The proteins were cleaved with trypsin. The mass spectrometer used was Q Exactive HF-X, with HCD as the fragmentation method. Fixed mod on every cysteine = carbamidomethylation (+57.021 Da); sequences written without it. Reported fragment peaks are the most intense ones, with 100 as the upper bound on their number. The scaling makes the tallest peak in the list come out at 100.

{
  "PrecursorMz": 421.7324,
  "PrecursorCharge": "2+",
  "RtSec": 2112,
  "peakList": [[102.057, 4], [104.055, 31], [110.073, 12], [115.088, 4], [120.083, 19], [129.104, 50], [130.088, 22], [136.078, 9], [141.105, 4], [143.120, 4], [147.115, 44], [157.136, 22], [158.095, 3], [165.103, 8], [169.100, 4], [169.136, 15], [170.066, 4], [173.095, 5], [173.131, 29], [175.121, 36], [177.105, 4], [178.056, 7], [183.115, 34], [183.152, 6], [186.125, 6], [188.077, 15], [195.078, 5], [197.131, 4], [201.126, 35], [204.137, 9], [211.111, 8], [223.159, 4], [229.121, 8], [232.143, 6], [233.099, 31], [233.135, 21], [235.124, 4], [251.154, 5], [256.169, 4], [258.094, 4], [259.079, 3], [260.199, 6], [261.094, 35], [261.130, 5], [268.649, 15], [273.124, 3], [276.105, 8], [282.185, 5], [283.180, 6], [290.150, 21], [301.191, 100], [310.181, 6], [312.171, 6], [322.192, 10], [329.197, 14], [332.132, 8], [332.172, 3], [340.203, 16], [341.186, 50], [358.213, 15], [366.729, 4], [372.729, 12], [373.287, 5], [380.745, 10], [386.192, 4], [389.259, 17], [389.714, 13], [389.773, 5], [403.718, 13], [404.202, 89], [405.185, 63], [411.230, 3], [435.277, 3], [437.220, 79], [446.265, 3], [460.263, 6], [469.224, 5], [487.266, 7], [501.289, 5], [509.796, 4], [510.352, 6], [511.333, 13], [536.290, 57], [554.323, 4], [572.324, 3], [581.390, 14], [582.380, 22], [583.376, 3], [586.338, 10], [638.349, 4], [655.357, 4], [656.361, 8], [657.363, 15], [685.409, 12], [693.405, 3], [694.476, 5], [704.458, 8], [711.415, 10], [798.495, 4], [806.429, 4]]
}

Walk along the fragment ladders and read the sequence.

Precursor (2+) at m/z 421.7324: neutral mass 841.450 Da.

We read the y series from the C-terminus, starting from water plus a proton (19.018):
y1 147.115: +128.097 = K
y2 204.137: +57.022 = G
y3 301.191: +97.054 = P
y5 511.333: +210.142 = a gap consistent with L/I + P
y7 711.415: +200.082 = a gap consistent with A + E
Between the last y ion and the whole peptide (MH+): 131.04 = M

b ladder from the N-terminus, baseline proton = 1.007:
b2 261.094: +260.087 = a gap consistent with E + M
b3 332.132: +71.038 = A

Given the precursor mass, the b ion at 261.094 and the y ion at 711.415 break bonds that are 129.04 apart: E

Together the steps give MEA<210.142>PGK, with each open stretch written as its mass.

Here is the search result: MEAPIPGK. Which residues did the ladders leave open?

PI weighs 210.137, for the gap of 210.142.
The peptide's calculated mass is 841.437 Da.

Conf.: very strong, 99%
Annotated peaks:
301.191 y3
129.104 y1-18
147.115 y1
261.094 b2
233.099 a2
104.055 M immonium
130.088 y1-17
511.333 y5
711.415 y7
204.137 y2
332.132 b3
186.125 y2-18
283.180 y3-18
282.185 int API
256.169 y5(2+)
102.057 E immonium
693.405 y7-18
411.230 int EAPI